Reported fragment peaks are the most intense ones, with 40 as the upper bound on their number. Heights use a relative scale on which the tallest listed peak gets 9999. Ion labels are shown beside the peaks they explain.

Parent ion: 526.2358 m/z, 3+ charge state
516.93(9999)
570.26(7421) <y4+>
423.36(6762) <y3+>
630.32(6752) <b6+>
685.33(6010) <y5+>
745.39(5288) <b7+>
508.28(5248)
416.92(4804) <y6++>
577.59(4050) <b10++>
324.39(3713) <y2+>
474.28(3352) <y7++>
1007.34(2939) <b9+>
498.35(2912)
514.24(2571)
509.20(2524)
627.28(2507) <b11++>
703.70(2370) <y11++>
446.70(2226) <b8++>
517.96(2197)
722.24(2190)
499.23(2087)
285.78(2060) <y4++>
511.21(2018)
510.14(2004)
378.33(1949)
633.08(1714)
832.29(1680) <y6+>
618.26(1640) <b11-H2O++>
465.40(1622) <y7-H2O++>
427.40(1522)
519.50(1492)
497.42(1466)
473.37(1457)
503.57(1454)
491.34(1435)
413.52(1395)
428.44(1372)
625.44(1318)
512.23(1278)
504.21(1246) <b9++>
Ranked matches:
1. AVQSMLDFDFVC[Methylthio]R, probability 99%
Mods: methylthio (MMTS) blocking on C12
Elemental formula: C68H105N17O20S3
Calculated mass: 1575.6884 Da
Error: -1.8 ppm
Explained intensity: 56%
Cleavages seen: 7 of 12
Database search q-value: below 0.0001
Protein's organism: Bemisia tabaci

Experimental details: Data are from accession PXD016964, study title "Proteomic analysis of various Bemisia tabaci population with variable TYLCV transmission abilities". Taxonomy: Bemisia tabaci. Experimental condition: material: whole adult insects; medium: cotton seedlings. Cleaved with trypsin. Measurements were performed with LTQ Orbitrap Velos as the instrument. Fragment m/z values are accurate only to about 0.5.